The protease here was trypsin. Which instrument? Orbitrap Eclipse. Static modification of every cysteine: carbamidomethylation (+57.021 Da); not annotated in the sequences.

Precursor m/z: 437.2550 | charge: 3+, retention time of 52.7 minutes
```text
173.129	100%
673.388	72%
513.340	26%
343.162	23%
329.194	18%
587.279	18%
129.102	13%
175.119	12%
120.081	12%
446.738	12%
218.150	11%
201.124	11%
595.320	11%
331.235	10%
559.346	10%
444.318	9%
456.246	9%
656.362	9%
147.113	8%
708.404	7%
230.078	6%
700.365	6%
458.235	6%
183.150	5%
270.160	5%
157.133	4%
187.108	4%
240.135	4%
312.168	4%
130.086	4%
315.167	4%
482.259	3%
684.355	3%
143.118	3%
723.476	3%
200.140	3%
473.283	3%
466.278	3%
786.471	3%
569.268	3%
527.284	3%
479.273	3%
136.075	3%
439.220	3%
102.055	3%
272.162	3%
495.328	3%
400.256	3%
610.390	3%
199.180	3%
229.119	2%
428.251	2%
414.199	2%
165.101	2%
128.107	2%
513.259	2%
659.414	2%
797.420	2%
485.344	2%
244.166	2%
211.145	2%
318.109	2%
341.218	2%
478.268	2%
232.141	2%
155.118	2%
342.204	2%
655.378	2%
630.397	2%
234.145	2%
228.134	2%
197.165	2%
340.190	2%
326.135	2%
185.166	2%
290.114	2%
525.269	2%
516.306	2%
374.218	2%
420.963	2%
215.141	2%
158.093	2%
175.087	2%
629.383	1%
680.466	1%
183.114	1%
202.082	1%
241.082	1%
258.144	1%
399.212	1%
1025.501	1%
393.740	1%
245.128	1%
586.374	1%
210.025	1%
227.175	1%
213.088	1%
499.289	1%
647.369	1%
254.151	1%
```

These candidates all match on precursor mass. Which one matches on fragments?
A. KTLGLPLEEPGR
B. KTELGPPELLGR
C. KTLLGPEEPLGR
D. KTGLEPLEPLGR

It is A, KTLGLPLEEPGR.

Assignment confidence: very high, 99%
Ion assignments: {"Imm-E": 102.055, "y1-17": 158.093, "y3^2": 165.101, "y1": 175.119, "y2": 232.141, "y3-17": 312.168, "y3": 329.194, "y7^2": 399.212, "b4": 400.256, "y4": 458.235, "a5": 485.344, "b5-18": 495.328, "b5": 513.340, "y5-18": 569.268, "y5": 587.279, "b6": 610.390, "p^2": 655.378, "y6": 700.365, "b7": 723.476, "y7": 797.420}